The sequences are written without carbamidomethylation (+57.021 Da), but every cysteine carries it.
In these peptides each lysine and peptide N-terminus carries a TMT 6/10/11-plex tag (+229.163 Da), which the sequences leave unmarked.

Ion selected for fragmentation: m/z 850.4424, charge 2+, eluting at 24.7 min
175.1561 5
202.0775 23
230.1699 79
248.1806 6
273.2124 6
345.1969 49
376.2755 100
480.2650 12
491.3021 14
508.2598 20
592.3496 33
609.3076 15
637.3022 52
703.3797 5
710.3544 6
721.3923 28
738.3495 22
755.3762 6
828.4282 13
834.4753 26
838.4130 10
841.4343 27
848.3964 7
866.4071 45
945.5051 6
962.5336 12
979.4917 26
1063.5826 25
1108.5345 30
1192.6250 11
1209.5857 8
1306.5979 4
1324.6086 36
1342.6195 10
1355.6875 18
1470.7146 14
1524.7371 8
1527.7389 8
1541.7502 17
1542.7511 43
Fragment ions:
mz,ion
376.28,y(1)
491.30,y(2)
592.35,y(3)
721.39,y(4)
834.48,y(5)
962.53,y(6)
1063.58,y(7)
1192.63,y(8)
1355.69,y(9)
345.20,b(1)
508.26,b(2)
637.30,b(3)
738.35,b(4)
866.41,b(5)
979.49,b(6)
1108.53,b(7)
1209.59,b(8)
1324.61,b(9)
703.38,y(4)-H2O
945.51,y(6)-NH3
848.40,b(5)-H2O
1306.60,b(9)-H2O
480.27,a(2)
609.31,a(3)
710.35,a(4)
838.41,a(5)
841.43,parent-H2O++
230.17,cleaved tag
Shortlist: {"DYETQLETDK": 0.99}
Precursor mass error: -0.9 ppm
Bond coverage: 9 of 9
Protein: TlpA family protein disulfide reductase (EU348_02095, A0A411DI17)
Neutral mass: 1698.870 Da
Stretches of unproven order: none

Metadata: Sample origin: Chryseobacterium sp. P567. Conditions of this sample: strain: WX1; material: cells; time: 24 h; medium: doxycycline degradation medium. The proteins underwent trypsin digestion. These are HCD spectra acquired on Orbitrap Exploris 480.